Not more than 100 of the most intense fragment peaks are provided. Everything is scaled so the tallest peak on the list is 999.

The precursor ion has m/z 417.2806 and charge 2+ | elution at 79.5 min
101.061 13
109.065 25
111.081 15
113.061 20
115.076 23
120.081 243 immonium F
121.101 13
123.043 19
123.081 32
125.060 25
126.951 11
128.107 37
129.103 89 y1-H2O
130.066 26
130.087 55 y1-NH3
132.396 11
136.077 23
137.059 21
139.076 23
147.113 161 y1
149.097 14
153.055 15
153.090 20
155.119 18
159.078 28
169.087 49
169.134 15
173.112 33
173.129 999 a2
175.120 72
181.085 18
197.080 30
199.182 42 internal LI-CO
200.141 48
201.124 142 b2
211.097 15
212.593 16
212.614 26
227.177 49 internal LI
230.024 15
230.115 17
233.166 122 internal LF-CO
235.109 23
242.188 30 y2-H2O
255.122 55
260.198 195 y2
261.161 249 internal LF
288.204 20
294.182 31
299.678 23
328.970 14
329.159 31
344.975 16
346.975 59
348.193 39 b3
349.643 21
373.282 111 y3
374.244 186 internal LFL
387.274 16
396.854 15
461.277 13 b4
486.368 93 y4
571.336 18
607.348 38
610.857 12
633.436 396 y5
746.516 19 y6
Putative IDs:
1) SLFLIIK | 0.98
Calculated monoisotopic mass: 832.5422 Da
Error: +5.3 ppm
Intensity explained: 73%
Bonds covered: 6 of 6

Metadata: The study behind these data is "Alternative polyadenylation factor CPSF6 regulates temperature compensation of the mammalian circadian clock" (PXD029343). Organism of origin: Homo sapiens. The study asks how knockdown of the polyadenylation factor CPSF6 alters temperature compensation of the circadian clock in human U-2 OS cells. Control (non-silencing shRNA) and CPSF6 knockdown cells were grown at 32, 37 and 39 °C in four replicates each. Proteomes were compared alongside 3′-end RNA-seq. Recorded for this sample: strain: U-2 OS; material: cells. Cleavage enzyme: trypsin. Spectra from Q Exactive HF, fragmentation method HCD.